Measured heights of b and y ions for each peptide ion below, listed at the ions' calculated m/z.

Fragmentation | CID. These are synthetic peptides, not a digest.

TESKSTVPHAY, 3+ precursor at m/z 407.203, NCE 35
- 182.081[7] y_1
- 223.616[1] b_4^2
- 231.098[27] b_2
- 244.119[8] y_4^2
- 253.118[7] y_2
- 267.132[1] b_5^2
- 293.653[3] y_5^2
- 317.656[4] b_6^2
- 318.130[2] b_3
- 344.177[19] y_6^2
- 367.190[20] b_7^2
- 390.177[2] y_3
- 415.716[2] b_8^2
- 446.225[2] b_4
- 451.740[1] y_8^2
- 484.246[8] b_9^2
- 487.230[100] y_4
- 495.256[86] y_9^2
- 519.764[11] b_10^2
- 533.257[1] b_5
- 559.777[11] y_10^2
- 586.298[4] y_5
- 634.304[8] b_6
- 687.346[1] y_6
- 733.373[3] b_7
- 774.378[3] y_7
- 830.425[1] b_8
- 902.473[1] y_8

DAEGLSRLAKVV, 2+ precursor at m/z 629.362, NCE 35
- 187.071[1] b_2
- 217.155[2] y_2
- 316.114[1] b_3
- 343.240[1] y_6^2
- 345.250[3] y_3
- 365.180[1] b_7^2
- 373.135[2] b_4
- 386.756[1] y_7^2
- 416.287[1] y_4
- 421.722[1] b_8^2
- 443.298[1] y_8^2
- 457.241[1] b_9^2
- 471.808[5] y_9^2
- 486.219[2] b_5
- 521.288[3] b_10^2
- 529.371[1] y_5
- 536.330[4] y_10^2
- 570.822[100] b_11^2
- 573.251[1] b_6
- 685.472[1] y_6
- 729.353[3] b_7
- 772.504[8] y_7
- 842.437[6] b_8
- 885.588[2] y_8
- 913.474[30] b_9
- 942.609[4] y_9
- 1041.569[14] b_10
- 1071.652[1] y_10
- 1140.637[1] b_11
- 1142.689[1] y_11

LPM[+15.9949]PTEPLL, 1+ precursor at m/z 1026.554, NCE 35
- 342.239[12] y_3
- 358.180[3] b_3
- 455.232[1] b_4
- 471.281[3] y_4
- 556.280[5] b_5
- 572.329[12] y_5
- 669.382[77] y_6
- 685.323[100] b_6
- 782.375[3] b_7
- 816.417[17] y_7
- 895.459[42] b_8
- 913.470[17] y_8

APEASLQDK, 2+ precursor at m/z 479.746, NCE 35
- 147.113[1] y_1
- 169.097[7] b_2
- 252.145[1] y_4^2
- 262.140[4] y_2
- 295.661[1] y_5^2
- 298.140[8] b_3
- 331.179[1] y_6^2
- 369.177[5] b_4
- 390.198[5] y_3
- 395.701[1] y_7^2
- 444.227[100] y_8^2
- 456.209[2] b_5
- 503.282[5] y_4
- 569.293[1] b_6
- 590.314[16] y_5
- 661.352[22] y_6
- 697.352[2] b_7
- 790.394[27] y_7
- 812.378[3] b_8
- 887.447[1] y_8

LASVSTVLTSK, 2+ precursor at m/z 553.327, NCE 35
- 185.128[17] b_2
- 234.145[5] y_2
- 272.160[7] b_3
- 274.176[1] y_5^2
- 335.193[21] y_3
- 368.216[1] y_7^2
- 371.229[9] b_4
- 417.750[1] y_8^2
- 448.277[15] y_4
- 458.261[4] b_5
- 461.266[8] y_9^2
- 496.785[1] y_10^2
- 547.345[4] y_5
- 559.309[1] b_6
- 648.393[22] y_6
- 658.377[6] b_7
- 735.425[88] y_7
- 771.461[5] b_8
- 834.493[15] y_8
- 872.509[2] b_9
- 921.525[100] y_9
- 959.541[1] b_10
- 992.562[6] y_10

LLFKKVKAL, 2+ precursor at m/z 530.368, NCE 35
- 203.139[7] y_2
- 227.175[21] b_2
- 331.234[10] y_3
- 343.750[3] y_6^2
- 365.255[1] b_6^2
- 374.244[5] b_3
- 417.284[100] y_7^2
- 429.302[47] b_7^2
- 430.302[25] y_4
- 464.821[31] b_8^2
- 473.826[84] y_8^2
- 558.397[32] y_5
- 630.434[7] b_5
- 686.492[27] y_6
- 729.502[16] b_6
- 833.561[55] y_7
- 857.597[8] b_7
- 928.634[2] b_8
- 946.645[3] y_8

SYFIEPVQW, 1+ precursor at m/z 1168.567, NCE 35
- 333.156[2] y_2
- 398.171[2] b_3
- 432.224[1] y_3
- 511.255[3] b_4
- 529.277[100] y_4
- 640.298[14] b_5
- 658.320[12] y_5
- 737.350[1] b_6
- 771.404[8] y_6
- 836.419[24] b_7
- 918.472[11] y_7
- 964.477[62] b_8
- 1081.535[1] y_8

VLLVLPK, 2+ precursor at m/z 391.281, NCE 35
- 147.113[1] y_1
- 213.160[42] b_2
- 228.663[1] y_4^2
- 244.166[3] y_2
- 285.205[2] y_5^2
- 326.244[7] b_3
- 341.747[1] y_6^2
- 357.250[6] y_3
- 425.312[3] b_4
- 456.318[15] y_4
- 538.396[2] b_5
- 569.402[100] y_5
- 635.449[1] b_6
- 682.486[6] y_6

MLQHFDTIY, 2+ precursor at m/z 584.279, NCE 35
- 182.081[30] y_1
- 245.132[2] b_2
- 295.165[16] y_2
- 329.163[1] b_5^2
- 373.190[1] b_3
- 386.676[1] b_6^2
- 396.213[3] y_3
- 398.187[1] y_6^2
- 437.200[14] b_7^2
- 462.217[3] y_7^2
- 493.742[60] b_8^2
- 511.240[3] y_4
- 518.759[7] y_8^2
- 657.318[4] b_5
- 658.308[5] y_5
- 772.345[13] b_6
- 795.367[1] y_6
- 873.392[58] b_7
- 923.426[8] y_7
- 986.476[100] b_8
- 1036.510[2] y_8

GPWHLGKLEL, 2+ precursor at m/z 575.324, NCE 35
- 261.145[2] y_2
- 280.176[1] y_5^2
- 296.156[1] b_5^2
- 341.161[5] b_3
- 374.229[3] y_3
- 388.714[3] b_7^2
- 405.248[6] y_7^2
- 445.256[9] b_8^2
- 478.220[12] b_4
- 498.287[13] y_8^2
- 502.324[3] y_4
- 509.777[100] b_9^2
- 546.814[6] y_9^2
- 559.345[25] y_5
- 591.304[22] b_5
- 648.325[5] b_6
- 672.429[17] y_6
- 776.420[12] b_7
- 809.488[20] y_7
- 889.504[13] b_8
- 995.567[3] y_8
- 1018.547[4] b_9
- 1092.620[1] y_9

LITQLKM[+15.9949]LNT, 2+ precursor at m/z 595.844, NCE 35
- 227.175[11] b_2
- 234.108[13] y_2
- 328.223[8] b_3
- 347.193[3] y_3
- 368.207[1] y_6^2
- 422.752[1] b_7^2
- 432.236[1] y_7^2
- 456.282[8] b_4
- 482.760[28] y_8^2
- 494.228[6] y_4
- 536.315[100] b_9^2
- 539.302[3] y_9^2
- 569.366[33] b_5
- 622.323[36] y_5
- 697.461[4] b_6
- 735.407[14] y_6
- 844.496[10] b_7
- 863.466[8] y_7
- 957.580[39] b_8
- 964.513[27] y_8
- 1071.623[4] b_9
- 1077.597[1] y_9

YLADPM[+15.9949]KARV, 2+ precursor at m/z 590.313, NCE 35
- 274.187[3] y_2
- 277.155[35] b_2
- 310.681[1] y_5^2
- 345.224[6] y_3
- 348.192[8] b_3
- 359.207[39] y_6^2
- 416.721[6] y_7^2
- 418.205[2] b_7^2
- 452.239[26] y_8^2
- 453.723[1] b_8^2
- 463.219[44] b_4
- 473.319[22] y_4
- 508.781[32] y_9^2
- 531.774[14] b_9^2
- 560.271[13] b_5
- 620.355[2] y_5
- 707.307[1] b_6
- 717.408[100] y_6
- 832.435[14] y_7
- 835.402[1] b_7
- 903.472[31] y_8
- 906.439[2] b_8
- 1016.556[1] y_9
- 1062.540[1] b_9

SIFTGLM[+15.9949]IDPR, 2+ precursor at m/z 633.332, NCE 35
- 175.119[1] y_1
- 201.123[4] b_2
- 272.172[100] y_2
- 324.163[1] y_5^2
- 348.192[7] b_3
- 380.705[1] y_6^2
- 387.199[13] y_3
- 409.215[1] y_7^2
- 449.239[9] b_4
- 459.739[4] y_8^2
- 500.283[12] y_4
- 506.261[3] b_5
- 533.273[81] y_9^2
- 619.345[10] b_6
- 647.318[19] y_5
- 760.402[14] y_6
- 766.380[9] b_7
- 817.424[31] y_7
- 879.464[19] b_8
- 918.471[25] y_8
- 994.491[63] b_9
- 1065.540[16] y_9
- 1091.544[1] b_10